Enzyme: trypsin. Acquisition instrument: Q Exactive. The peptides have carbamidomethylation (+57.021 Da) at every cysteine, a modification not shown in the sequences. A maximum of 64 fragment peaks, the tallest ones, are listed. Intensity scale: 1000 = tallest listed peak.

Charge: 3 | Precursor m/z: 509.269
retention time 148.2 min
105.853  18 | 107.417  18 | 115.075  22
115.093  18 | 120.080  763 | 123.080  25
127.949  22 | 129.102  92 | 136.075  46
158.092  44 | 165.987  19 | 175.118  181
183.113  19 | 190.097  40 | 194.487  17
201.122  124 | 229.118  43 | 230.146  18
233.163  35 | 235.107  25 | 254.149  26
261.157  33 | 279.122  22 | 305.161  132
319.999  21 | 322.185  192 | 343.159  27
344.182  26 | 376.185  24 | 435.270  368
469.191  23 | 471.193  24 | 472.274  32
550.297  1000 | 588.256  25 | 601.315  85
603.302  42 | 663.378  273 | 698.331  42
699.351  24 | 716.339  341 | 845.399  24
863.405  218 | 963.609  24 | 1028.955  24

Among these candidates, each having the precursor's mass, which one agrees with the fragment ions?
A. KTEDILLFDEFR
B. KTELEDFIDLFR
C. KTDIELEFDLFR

B; KTELEDFIDLFR.

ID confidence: near certain, 99%
Marked peaks:
175.118 y1 +R
322.185 y2 +F
435.270 y3 +L
550.297 y4 +D
663.378 y5 +I
699.351 y11^2
230.146 b2 +KT
472.274 b4 +EL
601.315 b5 +E
716.339 b6 +D
863.405 b7 +F
158.092 y1-NH3
305.161 y2-NH3
698.331 b6-H2O
845.399 b7-H2O
201.122 internal ID-CO
229.118 internal ID
233.163 internal FI-CO
261.157 internal FI
344.182 internal TEL
376.185 internal DFI
120.080 immonium F